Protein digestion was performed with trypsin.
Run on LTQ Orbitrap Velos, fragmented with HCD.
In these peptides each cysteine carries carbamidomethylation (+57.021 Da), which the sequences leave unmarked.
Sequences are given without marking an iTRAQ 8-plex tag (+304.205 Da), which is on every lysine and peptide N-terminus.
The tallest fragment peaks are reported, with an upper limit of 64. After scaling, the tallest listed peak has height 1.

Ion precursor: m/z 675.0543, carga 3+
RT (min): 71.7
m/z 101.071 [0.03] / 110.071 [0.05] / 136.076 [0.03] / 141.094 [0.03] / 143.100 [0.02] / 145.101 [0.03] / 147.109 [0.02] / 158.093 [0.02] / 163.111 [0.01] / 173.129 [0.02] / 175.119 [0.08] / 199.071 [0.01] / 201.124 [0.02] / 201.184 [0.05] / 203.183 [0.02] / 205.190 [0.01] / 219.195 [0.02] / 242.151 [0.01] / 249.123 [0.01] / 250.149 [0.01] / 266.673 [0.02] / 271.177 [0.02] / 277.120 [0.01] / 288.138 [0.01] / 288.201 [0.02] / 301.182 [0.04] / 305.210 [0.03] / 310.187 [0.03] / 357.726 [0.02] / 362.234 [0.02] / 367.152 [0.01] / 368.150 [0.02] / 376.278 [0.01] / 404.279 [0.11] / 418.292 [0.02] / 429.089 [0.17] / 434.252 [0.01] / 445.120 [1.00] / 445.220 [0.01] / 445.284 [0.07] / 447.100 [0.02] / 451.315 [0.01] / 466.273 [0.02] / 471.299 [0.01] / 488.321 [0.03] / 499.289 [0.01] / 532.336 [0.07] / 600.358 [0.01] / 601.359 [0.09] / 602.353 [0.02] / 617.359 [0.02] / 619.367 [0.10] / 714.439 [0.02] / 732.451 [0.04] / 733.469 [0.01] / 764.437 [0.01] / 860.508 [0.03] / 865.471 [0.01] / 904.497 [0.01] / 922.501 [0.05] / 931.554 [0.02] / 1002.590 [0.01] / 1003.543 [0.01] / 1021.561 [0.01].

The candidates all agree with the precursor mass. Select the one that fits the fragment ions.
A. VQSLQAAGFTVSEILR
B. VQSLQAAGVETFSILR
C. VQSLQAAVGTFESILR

Candidate C: VQSLQAAVGTFESILR. Totals of matched b and y ions: 11 for A, 12 for B and 14 for C.

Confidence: very strong
Peak labels: {"175.119": "y1", "288.201": "y2", "488.321": "y4", "617.359": "y5", "865.471": "y7", "922.501": "y8", "1021.561": "y9", "404.279": "b1", "532.336": "b2", "619.367": "b3", "732.451": "b4", "860.508": "b5", "931.554": "b6", "1002.590": "b7", "158.093": "y1-NH3", "271.177": "y2-NH3", "1003.543": "y9-H2O", "601.359": "b3-H2O", "714.439": "b4-H2O", "242.151": "int(AAV)", "101.071": "imm. Q", "305.210": "intact tag", "602.353": "b3-H2O isotope"}